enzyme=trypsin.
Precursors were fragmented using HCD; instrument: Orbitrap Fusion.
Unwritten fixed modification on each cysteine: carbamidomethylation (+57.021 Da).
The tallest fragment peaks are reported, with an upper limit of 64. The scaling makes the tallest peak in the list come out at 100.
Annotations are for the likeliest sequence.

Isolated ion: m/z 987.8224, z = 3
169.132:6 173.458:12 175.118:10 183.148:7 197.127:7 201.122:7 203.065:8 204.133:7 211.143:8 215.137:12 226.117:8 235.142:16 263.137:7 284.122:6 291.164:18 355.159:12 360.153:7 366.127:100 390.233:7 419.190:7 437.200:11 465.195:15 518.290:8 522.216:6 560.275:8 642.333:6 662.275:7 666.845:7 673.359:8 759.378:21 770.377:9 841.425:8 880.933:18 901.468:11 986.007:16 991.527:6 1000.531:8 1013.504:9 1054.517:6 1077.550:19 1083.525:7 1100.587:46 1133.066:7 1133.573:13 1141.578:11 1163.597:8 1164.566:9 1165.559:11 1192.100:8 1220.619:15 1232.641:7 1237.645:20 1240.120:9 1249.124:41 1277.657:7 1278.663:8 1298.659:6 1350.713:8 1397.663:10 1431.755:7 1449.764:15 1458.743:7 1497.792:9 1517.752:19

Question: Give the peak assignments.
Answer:
- y(2) +GK, 204.13
- y(3) +S, 291.16
- y(4) +V, 390.23
- y(5) +Q, 518.29
- y(11), 1100.59
- y(12) +H, 1237.65
- y(14) +FL, 1497.79
- y(18)^2+, 991.53
- y(20)^2+ +GD, 1077.55
- y(21)^2+ +Q, 1141.58
- y(22)^2+ +T, 1192.10
- y(23)^2+ +G, 1220.62
- y(24)^2+ +G, 1249.12
- y(25)^2+ +V, 1298.66
- b(2) +SD, 203.07
- b(3) +Y, 366.13
- b(4) +V, 465.20
- b(5) +G, 522.22
- y(21)-NH3^2+, 1133.07
- y(24)-H2O^2+, 1240.12
- b(7)-H2O, 662.28
- a(4), 437.20
- internal YV-CO, 235.14
- internal YV, 263.14
- internal PGE, 284.12
- y(21)-NH3^2+ iso1, 1133.57

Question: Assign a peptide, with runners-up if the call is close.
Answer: SDYVGGTQGDLEEIFLHPGESVIQVSGK
Probability correct: 0.99

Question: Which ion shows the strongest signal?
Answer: That's b(3) at m/z 366.127, in other words the first 3 residues (SDY), charge 1+.